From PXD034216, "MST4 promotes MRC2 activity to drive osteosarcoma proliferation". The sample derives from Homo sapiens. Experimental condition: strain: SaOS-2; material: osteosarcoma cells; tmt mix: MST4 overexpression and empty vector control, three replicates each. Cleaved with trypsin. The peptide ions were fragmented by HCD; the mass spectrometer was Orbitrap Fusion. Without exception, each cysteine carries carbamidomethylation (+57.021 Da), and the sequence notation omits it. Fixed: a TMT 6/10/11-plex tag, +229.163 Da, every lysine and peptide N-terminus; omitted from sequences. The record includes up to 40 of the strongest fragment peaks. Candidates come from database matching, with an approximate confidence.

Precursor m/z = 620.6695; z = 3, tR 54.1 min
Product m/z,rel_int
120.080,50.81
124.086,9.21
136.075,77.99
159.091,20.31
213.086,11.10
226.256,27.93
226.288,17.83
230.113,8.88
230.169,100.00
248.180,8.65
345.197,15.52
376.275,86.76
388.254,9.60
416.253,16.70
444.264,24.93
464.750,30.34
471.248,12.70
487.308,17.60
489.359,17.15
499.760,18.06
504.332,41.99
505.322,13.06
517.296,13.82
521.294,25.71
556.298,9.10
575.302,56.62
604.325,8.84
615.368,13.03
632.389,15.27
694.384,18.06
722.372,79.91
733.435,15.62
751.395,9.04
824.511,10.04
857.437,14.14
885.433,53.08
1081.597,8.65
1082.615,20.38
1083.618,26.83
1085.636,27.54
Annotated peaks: 230.169 is tag ion; 376.275 is y1; 722.372 is b4; 136.075 is immonium Y; 575.302 is b3; 885.433 is b5; 120.080 is immonium F; 504.332 is y2; 444.264 is b2; 487.308 is y2-NH3; 733.435 is y4; 345.197 is b1; 632.389 is y3; 857.437 is a5; 615.368 is y3-NH3; 230.113 is internal TQ
What it could be: {"DVMFYLETQQK": "99%"}
Precursor error: -2.0 ppm | Cleavages seen: 9 of 10 | Source protein: BRCA1-associated protein (BRAP, Q7Z569) | Position in protein: 535-545 | Taxon: Homo sapiens